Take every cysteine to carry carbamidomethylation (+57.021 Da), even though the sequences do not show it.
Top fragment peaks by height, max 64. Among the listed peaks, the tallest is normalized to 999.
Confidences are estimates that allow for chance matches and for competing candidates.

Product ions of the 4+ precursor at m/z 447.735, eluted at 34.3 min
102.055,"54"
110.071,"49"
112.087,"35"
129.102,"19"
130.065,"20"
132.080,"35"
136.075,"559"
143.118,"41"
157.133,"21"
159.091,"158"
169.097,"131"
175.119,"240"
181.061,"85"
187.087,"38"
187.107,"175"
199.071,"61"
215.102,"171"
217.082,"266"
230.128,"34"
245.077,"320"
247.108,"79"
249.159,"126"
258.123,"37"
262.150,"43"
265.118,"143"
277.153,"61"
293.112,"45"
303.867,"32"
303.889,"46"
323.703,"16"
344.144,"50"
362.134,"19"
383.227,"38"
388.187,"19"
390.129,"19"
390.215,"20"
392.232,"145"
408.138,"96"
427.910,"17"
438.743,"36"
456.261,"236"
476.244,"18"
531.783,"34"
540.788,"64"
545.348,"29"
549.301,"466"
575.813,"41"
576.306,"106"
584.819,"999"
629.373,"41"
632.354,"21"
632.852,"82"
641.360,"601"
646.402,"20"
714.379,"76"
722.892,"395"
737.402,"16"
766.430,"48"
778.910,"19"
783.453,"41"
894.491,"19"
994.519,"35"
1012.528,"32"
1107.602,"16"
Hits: {"VDEYLAWQHTTLRR": "99%"}
Modified residues: none
Chemical formula: C80H122N24O23
Monoisotopic mass: 1786.9115 Da
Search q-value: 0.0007
From protein: Glutathione S-transferase theta-1 (GSTT1, P30711)
Position in protein: 95-108
Protein's organism: Homo sapiens
Neutral mass: 1786.911 Da
Identified fragments: 102.055 [imm E], 110.071 [imm H], 112.087 [imm R-NH3], 136.075 [imm Y], 159.091 [imm W], 175.119 [y1], 187.107 [a2], 215.102 [b2], 217.082 [internal DE-CO], 230.128 [internal AW-CO], 245.077 [internal DE], 249.159 [internal YL-CO], 258.123 [internal AW], 265.118 [internal EY-CO], 277.153 [internal YL], 293.112 [internal EY], 323.703 [y5++], 344.144 [b3], 383.227 [y6-H2O++], 390.129 [internal DEY-H2O], 390.215 [y9+++], 392.232 [y6++], 408.138 [internal DEY], 427.910 [y10+++], 456.261 [y7++], 540.788 [y8-NH3++], 545.348 [y4], 549.301 [y8++], 575.813 [y9-H2O++], 576.306 [y9-NH3++], 584.819 [y9++], 629.373 [y5-NH3], 632.354 [y10-H2O++], 632.852 [y10-NH3++], 641.360 [y10++], 646.402 [y5], 714.379 [y11-NH3++], 722.892 [y11++], 766.430 [y6-NH3], 783.453 [y6], 894.491 [y7-NH3]

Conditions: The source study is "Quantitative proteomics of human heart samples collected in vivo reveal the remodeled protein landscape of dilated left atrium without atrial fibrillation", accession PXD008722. Species of origin: Homo sapiens. Sample details: material: right atrium biopsy; clinical group: mitral valve regurgitation; fraction: 1. Protease used: trypsin. The peptide ions were fragmented by HCD; the mass spectrometer was Q Exactive.